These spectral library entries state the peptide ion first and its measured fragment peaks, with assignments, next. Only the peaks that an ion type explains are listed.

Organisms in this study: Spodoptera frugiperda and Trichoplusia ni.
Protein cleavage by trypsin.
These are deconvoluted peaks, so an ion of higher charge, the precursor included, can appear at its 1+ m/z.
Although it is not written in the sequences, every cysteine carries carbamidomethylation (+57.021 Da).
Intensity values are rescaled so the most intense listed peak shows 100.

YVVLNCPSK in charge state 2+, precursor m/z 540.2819
129.102	21	y1-H2O
130.086	6	y1-NH3
136.076	52	Imm-Y
147.113	18	y1
235.145	63	a2
263.139	30	b2
331.198	22	y3
491.224	6	y4
605.274	26	y5
718.361	47	y6
817.423	100	y7
Probability: 99%